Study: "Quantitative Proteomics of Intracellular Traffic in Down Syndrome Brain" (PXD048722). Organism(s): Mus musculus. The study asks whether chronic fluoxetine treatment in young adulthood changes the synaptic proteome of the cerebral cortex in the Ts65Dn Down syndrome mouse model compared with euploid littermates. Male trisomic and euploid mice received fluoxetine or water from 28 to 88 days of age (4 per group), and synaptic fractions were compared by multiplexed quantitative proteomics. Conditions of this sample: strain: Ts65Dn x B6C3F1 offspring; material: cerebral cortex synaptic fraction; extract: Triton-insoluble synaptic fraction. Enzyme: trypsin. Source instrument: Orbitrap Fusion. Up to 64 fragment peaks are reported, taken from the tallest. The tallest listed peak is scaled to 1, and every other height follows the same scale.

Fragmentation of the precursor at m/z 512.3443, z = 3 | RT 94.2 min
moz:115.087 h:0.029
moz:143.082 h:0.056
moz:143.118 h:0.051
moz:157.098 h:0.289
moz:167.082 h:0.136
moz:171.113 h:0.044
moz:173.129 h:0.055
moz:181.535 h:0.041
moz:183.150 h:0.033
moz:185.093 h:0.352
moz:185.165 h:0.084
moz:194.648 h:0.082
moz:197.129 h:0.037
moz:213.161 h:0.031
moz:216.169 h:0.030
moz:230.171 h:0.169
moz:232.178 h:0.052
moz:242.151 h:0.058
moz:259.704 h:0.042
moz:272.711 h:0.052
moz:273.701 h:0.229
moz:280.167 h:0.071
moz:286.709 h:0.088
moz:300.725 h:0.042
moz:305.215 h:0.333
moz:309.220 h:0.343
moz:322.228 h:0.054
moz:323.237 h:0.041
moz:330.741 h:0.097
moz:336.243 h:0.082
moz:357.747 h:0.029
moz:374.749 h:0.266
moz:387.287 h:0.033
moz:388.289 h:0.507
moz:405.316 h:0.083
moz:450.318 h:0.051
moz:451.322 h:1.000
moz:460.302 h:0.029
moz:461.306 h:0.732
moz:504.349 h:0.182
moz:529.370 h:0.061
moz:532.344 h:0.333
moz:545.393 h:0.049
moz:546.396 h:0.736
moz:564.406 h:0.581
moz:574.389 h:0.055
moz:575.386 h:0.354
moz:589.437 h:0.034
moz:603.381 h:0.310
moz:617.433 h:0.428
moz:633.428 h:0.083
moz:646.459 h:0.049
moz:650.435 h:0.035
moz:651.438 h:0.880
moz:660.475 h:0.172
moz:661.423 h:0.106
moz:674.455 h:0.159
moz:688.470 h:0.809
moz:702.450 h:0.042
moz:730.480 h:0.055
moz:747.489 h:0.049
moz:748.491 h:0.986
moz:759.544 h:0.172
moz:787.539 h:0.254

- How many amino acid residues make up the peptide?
  9 amino acid residues.

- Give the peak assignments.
  451.322: y1 +K[TMTpro] | 564.406: y2 +I | 651.438: y3 +S | 748.491: y4 +P | 374.749: y4²⁺ | 546.396: b2 +IK[TMTpro] | 273.701: b2²⁺ | 617.433: b3 +A | 309.220: b3²⁺ | 688.470: b4 +A | 787.539: b5 +V | 633.428: y3-H2O | 730.480: y4-H2O | 529.370: b2-NH3 | 589.437: a3 | 660.475: a4 | 759.544: a5 | 115.087: int(AA-CO) | 143.082: int(AA) | 143.118: int(AV-CO) | 157.098: int(PS-CO) | 167.082: int(PS-H2O) | 171.113: int(AV) | 185.093: int(PS) | 197.129: int(VP) | 242.151: int(AAV) | 504.349: int(K[TMTpro]A) | 575.386: int(K[TMTpro]AA) | 674.455: int(K[TMTpro]AAV) | 305.215: tag ion

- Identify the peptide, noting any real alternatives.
  IK[TMTpro]AAVPSIK[TMTpro]
ID confidence: 0.99
Also possible: -

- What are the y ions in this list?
  y1, y2, y3 and y4.

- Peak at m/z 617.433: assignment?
  The peak at m/z 617.433 is assigned to b3, which represents the first 3 residues (IKA), charge 1+.